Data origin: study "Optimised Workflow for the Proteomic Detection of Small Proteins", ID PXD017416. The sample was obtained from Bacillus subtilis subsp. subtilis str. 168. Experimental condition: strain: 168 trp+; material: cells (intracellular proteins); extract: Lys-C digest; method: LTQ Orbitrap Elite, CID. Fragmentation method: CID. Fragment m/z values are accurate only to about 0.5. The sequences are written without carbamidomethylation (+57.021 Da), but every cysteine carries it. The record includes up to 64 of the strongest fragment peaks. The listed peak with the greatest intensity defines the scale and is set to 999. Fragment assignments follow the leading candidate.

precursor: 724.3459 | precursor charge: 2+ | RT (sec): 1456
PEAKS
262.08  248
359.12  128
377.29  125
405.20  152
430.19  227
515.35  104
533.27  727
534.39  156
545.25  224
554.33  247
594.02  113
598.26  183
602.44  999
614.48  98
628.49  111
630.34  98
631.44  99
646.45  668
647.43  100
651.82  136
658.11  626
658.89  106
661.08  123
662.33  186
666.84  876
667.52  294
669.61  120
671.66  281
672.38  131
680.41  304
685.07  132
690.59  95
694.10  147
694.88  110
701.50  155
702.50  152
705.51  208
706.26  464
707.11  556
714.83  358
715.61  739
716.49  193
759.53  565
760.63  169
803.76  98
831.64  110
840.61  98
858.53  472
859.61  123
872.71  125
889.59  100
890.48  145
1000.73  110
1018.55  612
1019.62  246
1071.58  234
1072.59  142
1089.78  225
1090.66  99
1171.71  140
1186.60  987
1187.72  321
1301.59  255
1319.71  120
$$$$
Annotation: 262.08 = y2; 377.29 = y3; 533.27 = y4; 646.45 = y5; 759.53 = y6; 858.53 = y7; 1018.55 = y8; 602.44 = y10++; 666.84 = y11++; 359.12 = b3; 430.19 = b4; 1071.58 = b9; 1186.60 = b10; 1301.59 = b11; 715.61 = p-H2O++; 534.39 = y4 13C; 647.43 = y5 13C; 760.63 = y6 13C; 859.61 = y7 13C; 1019.62 = y8 13C; 1187.72 = b10 13C
Peptide: DENACVIIRDDK, high, 99%
Modifications: only the fixed ones | Chemical formula: C58H98N18O23S | Precursor error: -0.0 ppm | Share of listed intensity explained: 53% | Bond coverage: 11 of 11 | Protein: Large ribosomal subunit protein uL14 (rplN, P12875) | Protein positions: 80-91 | Termini: one end was not made by the enzyme | Order not shown by the fragments: none